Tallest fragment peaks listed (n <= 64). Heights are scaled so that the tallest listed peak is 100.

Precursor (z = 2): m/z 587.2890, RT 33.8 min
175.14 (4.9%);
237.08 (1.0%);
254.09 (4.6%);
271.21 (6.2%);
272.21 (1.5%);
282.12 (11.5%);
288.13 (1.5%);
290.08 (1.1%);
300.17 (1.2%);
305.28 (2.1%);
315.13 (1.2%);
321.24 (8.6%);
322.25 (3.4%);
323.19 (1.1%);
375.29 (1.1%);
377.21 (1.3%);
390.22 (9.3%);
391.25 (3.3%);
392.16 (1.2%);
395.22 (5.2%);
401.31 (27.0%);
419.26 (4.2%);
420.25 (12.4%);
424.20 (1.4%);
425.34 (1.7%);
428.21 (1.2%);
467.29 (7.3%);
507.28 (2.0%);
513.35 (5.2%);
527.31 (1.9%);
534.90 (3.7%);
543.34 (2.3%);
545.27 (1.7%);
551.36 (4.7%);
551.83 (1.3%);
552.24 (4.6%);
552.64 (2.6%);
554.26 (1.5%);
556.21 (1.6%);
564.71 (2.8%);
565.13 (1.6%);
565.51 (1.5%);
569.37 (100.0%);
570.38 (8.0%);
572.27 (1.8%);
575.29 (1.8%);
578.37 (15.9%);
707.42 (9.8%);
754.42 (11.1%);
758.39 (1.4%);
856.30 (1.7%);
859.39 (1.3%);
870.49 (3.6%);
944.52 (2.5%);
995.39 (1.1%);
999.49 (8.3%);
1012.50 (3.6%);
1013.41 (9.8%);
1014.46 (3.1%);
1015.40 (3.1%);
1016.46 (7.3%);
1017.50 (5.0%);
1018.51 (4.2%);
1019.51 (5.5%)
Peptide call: [TMTpro]-DSAEYER (good, 95%)
Explained intensity: 20% | Bonds covered: 5 of 6 | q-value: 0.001 | Stretches of unproven order: S2-A3
Identified fragments: 578.37 [b3]; 420.25 [b1]; 754.42 [y6]; 707.42 [b4]; 999.49 [b6]; 467.29 [y3]; 175.14 [y1]; 870.49 [b5]

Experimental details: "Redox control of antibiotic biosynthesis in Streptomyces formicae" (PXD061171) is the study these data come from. Sampled organism(s): Streptomyces formicae. Sample details: material: whole-cell biomass; medium: SFM agar; time: 5 days growth. Digestion: trypsin. Instrument: Orbitrap Eclipse; fragmentation: CID. MS2 resolution: low (0.5 m/z tolerance).